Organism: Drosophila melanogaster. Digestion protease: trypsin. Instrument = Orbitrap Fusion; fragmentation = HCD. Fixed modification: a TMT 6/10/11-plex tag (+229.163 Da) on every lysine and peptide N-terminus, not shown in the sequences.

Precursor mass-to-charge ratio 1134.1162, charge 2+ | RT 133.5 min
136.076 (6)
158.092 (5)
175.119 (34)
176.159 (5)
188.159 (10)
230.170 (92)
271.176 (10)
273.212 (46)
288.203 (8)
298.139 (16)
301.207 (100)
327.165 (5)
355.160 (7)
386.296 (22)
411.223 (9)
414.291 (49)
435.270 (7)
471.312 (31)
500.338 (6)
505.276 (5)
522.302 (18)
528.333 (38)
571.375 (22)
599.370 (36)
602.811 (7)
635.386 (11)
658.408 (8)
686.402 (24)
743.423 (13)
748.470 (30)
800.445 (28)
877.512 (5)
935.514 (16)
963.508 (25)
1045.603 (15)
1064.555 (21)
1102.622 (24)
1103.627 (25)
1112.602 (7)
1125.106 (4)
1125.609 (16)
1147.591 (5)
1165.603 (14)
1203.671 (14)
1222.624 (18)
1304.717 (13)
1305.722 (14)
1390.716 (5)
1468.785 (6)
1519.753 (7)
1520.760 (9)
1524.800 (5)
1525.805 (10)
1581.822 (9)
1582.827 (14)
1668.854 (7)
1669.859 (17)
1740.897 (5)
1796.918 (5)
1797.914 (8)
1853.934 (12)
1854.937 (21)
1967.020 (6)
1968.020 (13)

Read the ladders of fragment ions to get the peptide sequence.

The precursor at m/z 1134.1162 with charge 2+ has a neutral mass of 2266.218 Da.

y series, read from the C-terminus, starting from water plus a proton (19.018):
y1 175.119: +156.101 = R
y2 288.203: +113.084 = L/I
y3 435.270: +147.067 = F
y4 522.302: +87.032 = S
y5 635.386: +113.084 = L/I
y6 748.470: +113.084 = L/I
y7 877.512: +129.042 = E
y9 1045.603: +168.091 = a gap that may be A + P (this step gives no order)
y10 1102.622: +57.019 = G
y11 1203.671: +101.049 = T
y12 1304.717: +101.046 = T
y14 1524.800: +220.083 = a gap that may be G + Y (this step gives no order)
y15 1581.822: +57.022 = G
y16 1668.854: +87.032 = S
y(n) 1796.918: +128.064 = a gap that may be Q, or A + G (this step gives no order)
y(n) 1853.934: +57.016 = G
y(n) 1967.020: +113.086 = L/I
Intact peptide (MH+) less the final y ion: 300.21 = A with the terminal +229.16

b ions read from the N-terminal end; the starting point is a proton (1.007):
b1 301.207: +300.200 = A with the terminal +229.16
b2 414.291: +113.084 = L/I
b3 471.312: +57.021 = G
b4 528.333: +57.021 = G
b5 599.370: +71.037 = A
b6 686.402: +87.032 = S
b7 743.423: +57.021 = G
b8 800.445: +57.022 = G
b9 963.508: +163.063 = Y
b10 1064.555: +101.047 = T
b11 1165.603: +101.048 = T
b12 1222.624: +57.021 = G
b14 1390.716: +168.092 = a gap that may be A + P (this step gives no order)
b15 1519.753: +129.037 = E

Result: ALGGASGGYTTG<gap 168.092>ELLSFLR, incomplete where a mass is shown. L is written for L/I.

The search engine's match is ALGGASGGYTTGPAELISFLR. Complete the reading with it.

PA accounts for the 168.092 gap (calc. 168.090).
Its calculated mass is 2266.216 Da, and the precursor gives 2266.218.

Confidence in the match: very high
Labelled peaks: 175.119 [y1] | 288.203 [y2] | 435.270 [y3] | 522.302 [y4] | 635.386 [y5] | 748.470 [y6] | 877.512 [y7] | 1045.603 [y9] | 1102.622 [y10] | 1203.671 [y11] | 1304.717 [y12] | 1524.800 [y14] | 1581.822 [y15] | 1668.854 [y16] | 1796.918 [y18] | 1853.934 [y19] | 1967.020 [y20] | 301.207 [b1] | 414.291 [b2] | 471.312 [b3] | 528.333 [b4] | 599.370 [b5] | 686.402 [b6] | 743.423 [b7] | 800.445 [b8] | 963.508 [b9] | 1064.555 [b10] | 1165.603 [b11] | 1222.624 [b12] | 1390.716 [b14] | 1519.753 [b15] | 158.092 [y1-NH3] | 271.176 [y2-NH3] | 505.276 [y4-NH3] | 1147.591 [b11-H2O] | 273.212 [a1] | 386.296 [a2] | 500.338 [a4] | 571.375 [a5] | 658.408 [a6] | 935.514 [a9] | 1125.106 [prec-H2O^2] | 1125.609 [prec-NH3^2] | 298.139 [internal PAE] | 327.165 [internal TGPA] | 355.160 [internal GPAE] | 411.223 [internal PAEL] | 136.076 [imm Y] | 230.170 [tag ion] | 1103.627 [y10 isotope] | 1305.722 [y12 isotope] | 1520.760 [b15 isotope] | 1582.827 [y15 isotope] | 1797.914 [y18 isotope] | 1854.937 [y19 isotope]